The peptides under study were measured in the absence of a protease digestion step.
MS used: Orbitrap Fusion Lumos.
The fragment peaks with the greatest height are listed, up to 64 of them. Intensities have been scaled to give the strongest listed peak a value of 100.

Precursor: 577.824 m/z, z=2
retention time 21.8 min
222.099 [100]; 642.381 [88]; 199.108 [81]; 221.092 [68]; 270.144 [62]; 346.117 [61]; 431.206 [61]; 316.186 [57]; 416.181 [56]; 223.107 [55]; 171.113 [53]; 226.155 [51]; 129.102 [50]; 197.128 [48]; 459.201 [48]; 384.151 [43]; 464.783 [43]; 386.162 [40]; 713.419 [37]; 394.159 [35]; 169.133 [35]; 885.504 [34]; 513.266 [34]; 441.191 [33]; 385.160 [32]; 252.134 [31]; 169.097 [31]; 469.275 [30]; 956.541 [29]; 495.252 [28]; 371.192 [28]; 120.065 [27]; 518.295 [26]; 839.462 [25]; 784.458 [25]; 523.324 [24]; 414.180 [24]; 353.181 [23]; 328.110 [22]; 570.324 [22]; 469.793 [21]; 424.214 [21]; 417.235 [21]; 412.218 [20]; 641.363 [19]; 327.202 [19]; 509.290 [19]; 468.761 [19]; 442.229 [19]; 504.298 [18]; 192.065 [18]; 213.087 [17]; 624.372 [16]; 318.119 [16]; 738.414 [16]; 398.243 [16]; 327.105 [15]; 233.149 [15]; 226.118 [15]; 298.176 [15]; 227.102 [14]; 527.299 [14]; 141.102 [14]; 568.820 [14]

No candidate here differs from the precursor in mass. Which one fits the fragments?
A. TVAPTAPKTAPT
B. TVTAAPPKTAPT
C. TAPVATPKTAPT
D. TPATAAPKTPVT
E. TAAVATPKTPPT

TPATAAPKTPVT (D). How many b and y ions match? 3 for A, 3 for B, 5 for C, 18 for D and 3 for E.

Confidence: 99%
Assignments: y(1) at 120.065 | int(PA-CO) at 141.102 | int(PA) at 169.097 | int(PV-CO) at 169.133 | a(2) at 171.113 | int(PV) at 197.128 | b(2) at 199.108 | int(PK) at 226.155 | b(3)-H2O at 252.134 | b(3) at 270.144 | y(3)-H2O at 298.176 | y(3) at 316.186 | int(PKT) at 327.202 | b(4)-H2O at 353.181 | b(4) at 371.192 | int(PATAA) at 412.218 | y(4) at 417.235 | b(5) at 442.229 | b(10)^2 at 468.761 | b(6)-H2O at 495.252 | b(11)-H2O^2 at 509.290 | b(6) at 513.266 | b(11)^2 at 518.295 | int(PKTPV) at 523.324 | y(11)^2 at 527.299 | prec-H2O^2 at 568.820 | y(6)-H2O at 624.372 | y(6) at 642.381 | y(7) at 713.419 | b(8) at 738.414 | y(8) at 784.458 | b(9) at 839.462 | y(9) at 885.504 | y(10) at 956.541